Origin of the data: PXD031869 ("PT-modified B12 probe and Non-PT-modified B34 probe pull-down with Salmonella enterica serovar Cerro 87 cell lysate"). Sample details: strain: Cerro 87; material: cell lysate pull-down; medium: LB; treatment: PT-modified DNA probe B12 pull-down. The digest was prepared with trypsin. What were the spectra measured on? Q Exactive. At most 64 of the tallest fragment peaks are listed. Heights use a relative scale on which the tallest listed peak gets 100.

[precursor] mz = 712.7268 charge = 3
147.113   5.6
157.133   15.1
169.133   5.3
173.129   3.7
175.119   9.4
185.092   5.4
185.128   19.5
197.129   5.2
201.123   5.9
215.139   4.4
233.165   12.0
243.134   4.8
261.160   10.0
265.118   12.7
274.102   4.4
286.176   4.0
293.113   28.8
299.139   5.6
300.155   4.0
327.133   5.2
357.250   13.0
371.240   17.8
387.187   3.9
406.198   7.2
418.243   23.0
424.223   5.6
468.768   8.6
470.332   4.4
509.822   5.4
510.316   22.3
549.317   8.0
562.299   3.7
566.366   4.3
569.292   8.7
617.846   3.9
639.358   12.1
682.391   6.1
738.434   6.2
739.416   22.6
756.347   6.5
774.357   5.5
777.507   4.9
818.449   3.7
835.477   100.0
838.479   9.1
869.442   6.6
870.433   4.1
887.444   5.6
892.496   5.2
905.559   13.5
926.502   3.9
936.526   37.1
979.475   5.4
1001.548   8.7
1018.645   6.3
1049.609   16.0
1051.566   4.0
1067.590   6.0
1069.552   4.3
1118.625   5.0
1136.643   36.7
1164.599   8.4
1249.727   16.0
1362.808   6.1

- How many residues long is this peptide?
  It has 20 residues.

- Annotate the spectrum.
  175.119 y1 +R; 510.316 y4 +HVV; 639.358 y5 +E; 835.477 y7 +PV; 418.243 y7 2+; 936.526 y8 +T; 468.768 y8 2+; 1049.609 y9 +L; 1136.643 y10 +S; 1249.727 y11 +L; 1362.808 y12 +L; 818.449 y15 2+ +SGE; 185.128 b2 +IA; 286.176 b3 +T; 774.357 b8; 887.444 b9 +L; 1118.625 y10-H2O; 756.347 b8-H2O; 869.442 b9-H2O; 1069.552 b11-H2O; 157.133 a2; 169.133 int PV-CO; 173.129 int LS-CO; 197.129 int PV; 201.123 int LS; 215.139 int LT; 243.134 int EL; 274.102 int SGE; 300.155 int GEL; 387.187 int SGEL; 562.299 int PVEHV

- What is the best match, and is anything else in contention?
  {"IATTNSGELLSLTPVEHVVR": "firm"}

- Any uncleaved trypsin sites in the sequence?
  None.